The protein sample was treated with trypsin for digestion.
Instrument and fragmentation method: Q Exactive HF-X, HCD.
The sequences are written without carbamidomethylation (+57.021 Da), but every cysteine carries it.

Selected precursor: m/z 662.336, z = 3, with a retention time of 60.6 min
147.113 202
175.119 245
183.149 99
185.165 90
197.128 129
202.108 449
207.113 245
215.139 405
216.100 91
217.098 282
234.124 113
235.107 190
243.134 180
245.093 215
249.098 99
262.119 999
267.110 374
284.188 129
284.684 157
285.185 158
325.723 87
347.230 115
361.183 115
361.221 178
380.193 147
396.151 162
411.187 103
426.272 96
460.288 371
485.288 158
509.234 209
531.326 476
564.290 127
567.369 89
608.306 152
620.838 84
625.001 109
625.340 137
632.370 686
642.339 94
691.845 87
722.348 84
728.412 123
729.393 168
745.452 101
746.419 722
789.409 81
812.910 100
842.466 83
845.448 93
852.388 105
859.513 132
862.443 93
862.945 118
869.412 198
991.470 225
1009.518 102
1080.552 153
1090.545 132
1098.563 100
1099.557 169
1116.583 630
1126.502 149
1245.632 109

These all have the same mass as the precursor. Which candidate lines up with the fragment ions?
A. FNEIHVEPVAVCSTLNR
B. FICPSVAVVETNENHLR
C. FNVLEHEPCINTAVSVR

FNVLEHEPCINTAVSVR, choice C. Tally of matched b and y ions: 6 for A, 1 for B and 15 for C.

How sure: firm, 99%
Assignments: 175.119 is y1; 215.139 is int(LE-CO); 216.100 is int(NT); 234.124 is a2; 243.134 is int(LE); 245.093 is b2-NH3; 249.098 is int(EH-H2O); 262.119 is b2; 267.110 is int(EH); 361.183 is b3; 361.221 is y3; 380.193 is int(LEH); 396.151 is int(EHE); 460.288 is y4; 509.234 is int(LEHE); 531.326 is y5; 632.370 is y6; 691.845 is y12++; 728.412 is y7-H2O; 729.393 is y7-NH3; 746.419 is y7; 812.910 is y14++; 842.466 is y8-NH3; 852.388 is b7-NH3; 862.443 is y15++; 862.945 is y15++ 13C; 869.412 is b7; 1098.563 is y10-H2O; 1099.557 is y10-NH3; 1116.583 is y10; 1126.502 is b9; 1245.632 is y11